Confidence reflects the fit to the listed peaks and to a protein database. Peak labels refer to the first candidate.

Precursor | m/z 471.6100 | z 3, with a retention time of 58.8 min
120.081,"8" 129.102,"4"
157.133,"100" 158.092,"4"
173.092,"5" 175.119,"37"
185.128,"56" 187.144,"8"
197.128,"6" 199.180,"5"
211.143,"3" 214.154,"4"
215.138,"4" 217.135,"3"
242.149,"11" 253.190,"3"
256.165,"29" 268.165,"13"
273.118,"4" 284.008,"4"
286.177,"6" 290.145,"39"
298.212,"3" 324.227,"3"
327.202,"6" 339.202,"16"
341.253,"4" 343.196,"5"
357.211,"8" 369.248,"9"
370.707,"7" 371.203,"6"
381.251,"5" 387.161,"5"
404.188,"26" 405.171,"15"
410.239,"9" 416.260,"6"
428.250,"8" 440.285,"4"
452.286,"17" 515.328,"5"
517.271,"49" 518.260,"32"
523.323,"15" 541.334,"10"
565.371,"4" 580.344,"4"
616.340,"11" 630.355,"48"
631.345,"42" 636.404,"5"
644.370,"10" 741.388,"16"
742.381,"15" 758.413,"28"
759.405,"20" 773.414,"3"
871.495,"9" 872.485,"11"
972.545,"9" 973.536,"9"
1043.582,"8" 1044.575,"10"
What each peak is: y1 +R (175.12) | y2 +D (290.15) | y3 +N (404.19) | y4 +I (517.27) | y5 +I (630.36) | y6 +Q (758.41) | y7 +L (871.50) | y8 +T (972.55) | y9 +A (1043.58) | b2 +AI (185.13) | b3 +A (256.17) | b4 +L (369.25) | b5 +A (440.29) | b6 +T (541.33) | y1-NH3 (158.09) | y2-NH3 (273.12) | y3-NH3 (387.16) | y6-NH3 (741.39) | y6-H2O²⁺ (370.71) | b6-H2O (523.32) | b7-H2O (636.40) | a2 (157.13) | a4 (341.25) | AT internal (173.09) | TL-CO internal (187.14) | TL-H2O internal (197.13) | LQ-CO internal (214.15) | TL internal (215.14) | LQ internal (242.15) | LAT-H2O internal (268.17) | LAT internal (286.18) | IAL internal (298.21) | TLQ internal (343.20) | ALAT internal (357.21)
Leading candidate: AIALATLQIINDR via the M+1 peak
Confidence: more likely than not, 65%
Close rivals: AIALATLQIIN(deam)DR - less likely, 15%; AIALATLQ(deam)IINDR - less likely, 10%
Precursor neutral mass: 1411.808 Da (M+1 peak)

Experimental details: The sample was prepared from Homo sapiens. The protease here was trypsin. Fragmentation used: HCD.